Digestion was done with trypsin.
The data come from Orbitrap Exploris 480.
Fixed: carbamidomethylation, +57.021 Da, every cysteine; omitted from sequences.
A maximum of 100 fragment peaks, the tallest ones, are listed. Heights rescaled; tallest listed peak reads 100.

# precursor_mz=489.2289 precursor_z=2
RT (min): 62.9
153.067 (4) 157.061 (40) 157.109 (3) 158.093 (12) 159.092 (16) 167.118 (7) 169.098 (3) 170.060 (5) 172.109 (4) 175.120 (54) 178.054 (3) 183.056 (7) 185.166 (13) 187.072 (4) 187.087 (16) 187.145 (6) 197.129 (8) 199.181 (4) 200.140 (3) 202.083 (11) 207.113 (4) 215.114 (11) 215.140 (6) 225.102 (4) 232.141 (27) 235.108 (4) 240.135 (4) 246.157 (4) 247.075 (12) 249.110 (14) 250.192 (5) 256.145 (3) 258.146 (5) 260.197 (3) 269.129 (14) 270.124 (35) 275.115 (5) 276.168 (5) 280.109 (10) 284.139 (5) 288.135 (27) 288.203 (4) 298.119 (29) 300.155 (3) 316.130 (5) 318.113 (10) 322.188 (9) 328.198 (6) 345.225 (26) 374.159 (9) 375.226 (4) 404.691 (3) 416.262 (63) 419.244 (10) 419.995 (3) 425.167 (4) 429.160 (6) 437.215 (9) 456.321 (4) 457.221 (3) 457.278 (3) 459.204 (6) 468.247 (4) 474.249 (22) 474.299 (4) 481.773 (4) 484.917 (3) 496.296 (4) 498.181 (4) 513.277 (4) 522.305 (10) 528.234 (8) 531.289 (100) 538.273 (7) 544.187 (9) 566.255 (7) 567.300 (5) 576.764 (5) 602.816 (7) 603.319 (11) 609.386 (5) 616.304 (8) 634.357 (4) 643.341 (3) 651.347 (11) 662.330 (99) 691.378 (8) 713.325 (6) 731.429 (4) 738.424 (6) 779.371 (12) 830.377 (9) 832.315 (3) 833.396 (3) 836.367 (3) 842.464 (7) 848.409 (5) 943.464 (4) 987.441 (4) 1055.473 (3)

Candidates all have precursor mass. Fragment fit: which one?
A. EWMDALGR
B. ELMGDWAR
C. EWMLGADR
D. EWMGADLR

EWMDALGR, labeled A.

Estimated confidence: 0.99
Fragment matches:
* 157.109 = y1-H2O
* 158.093 = y1-NH3
* 159.092 = imm. W
* 175.120 = y1
* 187.072 = internal-DA
* 215.114 = y2-NH3
* 232.141 = y2
* 247.075 = internal-MD
* 288.135 = a2
* 298.119 = b2-H2O
* 300.155 = internal-DAL
* 316.130 = b2
* 318.113 = internal-MDA
* 328.198 = y3-NH3
* 345.225 = y3
* 416.262 = y4
* 429.160 = b3-H2O
* 513.277 = y5-H2O
* 531.289 = y5
* 544.187 = b4-H2O
* 662.330 = y6
* 848.409 = y7